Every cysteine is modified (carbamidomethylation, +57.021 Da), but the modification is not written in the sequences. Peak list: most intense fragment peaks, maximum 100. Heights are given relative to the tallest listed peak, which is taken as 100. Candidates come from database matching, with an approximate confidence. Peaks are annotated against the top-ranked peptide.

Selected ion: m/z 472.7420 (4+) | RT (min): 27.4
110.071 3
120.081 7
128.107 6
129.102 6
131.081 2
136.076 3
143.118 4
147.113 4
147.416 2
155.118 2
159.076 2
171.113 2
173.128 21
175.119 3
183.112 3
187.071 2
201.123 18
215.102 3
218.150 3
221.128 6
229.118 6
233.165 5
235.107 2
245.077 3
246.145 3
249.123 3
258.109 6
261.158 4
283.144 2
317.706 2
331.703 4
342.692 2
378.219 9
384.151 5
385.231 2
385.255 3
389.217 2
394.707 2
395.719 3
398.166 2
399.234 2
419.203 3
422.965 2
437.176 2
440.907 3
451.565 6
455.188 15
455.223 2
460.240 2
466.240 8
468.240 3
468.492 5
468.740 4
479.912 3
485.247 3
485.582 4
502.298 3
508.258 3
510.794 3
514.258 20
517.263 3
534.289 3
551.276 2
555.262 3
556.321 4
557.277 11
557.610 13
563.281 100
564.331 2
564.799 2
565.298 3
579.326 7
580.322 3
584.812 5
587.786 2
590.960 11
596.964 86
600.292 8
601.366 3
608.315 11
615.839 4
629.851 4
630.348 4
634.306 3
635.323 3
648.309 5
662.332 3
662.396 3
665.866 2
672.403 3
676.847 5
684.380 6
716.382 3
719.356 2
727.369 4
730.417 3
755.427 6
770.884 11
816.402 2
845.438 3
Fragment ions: 175.119 is y1 | 466.240 is y3 | 579.326 is y4 | 716.382 is y5 | 508.258 is y8^2+ | 564.799 is y9^2+ | 608.315 is y10^2+ | 676.847 is y11^2+ | 451.565 is y11^3+ | 727.369 is y12^2+ | 485.247 is y12^3+ | 770.884 is y13^2+ | 514.258 is y13^3+ | 563.281 is y14^3+ | 596.964 is y15^3+ | 201.123 is b2 | 183.112 is b2-H2O | 173.128 is a2 | 468.240 is p-H2O^4+ | 143.118 is internal LG-CO | 171.113 is internal LG | 221.128 is internal TF-CO | 235.107 is internal FS | 249.123 is internal TF | 110.071 is H immonium | 120.081 is F immonium | 136.076 is Y immonium | 468.492 is p-H2O^4+ M+1 | 468.740 is p-H2O^4+ M+2 | 485.582 is y12^3+ M+1 | 565.298 is y9^2+ M+1
Peptide: VTFSTHSLGNQHIYQR (almost certain, 99%)
PTMs: none; Share of listed intensity explained: 57%

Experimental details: Experimental condition: run type: standard. Fragmentation was done with HCD. No biological sample was used; the peptides were synthesised.